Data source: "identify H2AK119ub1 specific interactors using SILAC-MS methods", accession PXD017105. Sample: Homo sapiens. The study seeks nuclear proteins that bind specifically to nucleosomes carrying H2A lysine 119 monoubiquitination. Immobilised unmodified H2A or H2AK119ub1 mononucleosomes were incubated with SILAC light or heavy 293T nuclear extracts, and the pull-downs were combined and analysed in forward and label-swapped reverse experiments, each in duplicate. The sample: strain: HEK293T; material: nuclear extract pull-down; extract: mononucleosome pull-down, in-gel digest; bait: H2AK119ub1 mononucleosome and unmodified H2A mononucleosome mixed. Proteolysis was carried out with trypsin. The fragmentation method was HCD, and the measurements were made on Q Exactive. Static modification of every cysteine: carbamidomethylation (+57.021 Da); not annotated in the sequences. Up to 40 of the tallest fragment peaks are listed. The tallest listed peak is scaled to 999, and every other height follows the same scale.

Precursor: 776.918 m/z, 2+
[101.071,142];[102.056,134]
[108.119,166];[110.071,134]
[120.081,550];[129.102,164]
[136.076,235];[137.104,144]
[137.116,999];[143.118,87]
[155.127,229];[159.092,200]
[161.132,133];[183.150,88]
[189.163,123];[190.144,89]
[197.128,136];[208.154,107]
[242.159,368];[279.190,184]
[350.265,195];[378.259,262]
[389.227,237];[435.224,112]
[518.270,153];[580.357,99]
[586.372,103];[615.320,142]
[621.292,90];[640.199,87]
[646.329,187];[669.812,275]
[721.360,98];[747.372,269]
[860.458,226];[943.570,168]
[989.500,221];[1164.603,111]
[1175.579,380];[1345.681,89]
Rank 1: K(+8)AAVWEITGAEFSK(+8)
Confidence: very high
Could also be: none close
Share of listed intensity explained: 66%
Cleavages seen: 11 of 13
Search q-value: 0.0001
Observed mass: 1551.821 Da
Assigned peaks:
102.056 → imm. E
120.081 → imm. F
137.116 → y1-H2O
155.127 → y1
159.092 → imm. W
190.144 → b2-H2O
208.154 → b2
242.159 → y2
279.190 → b3
350.265 → a4
378.259 → b4
389.227 → y3
518.270 → y4
646.329 → y6
747.372 → y7
860.458 → y8
989.500 → y9
1164.603 → b11
1175.579 → y10
1345.681 → y12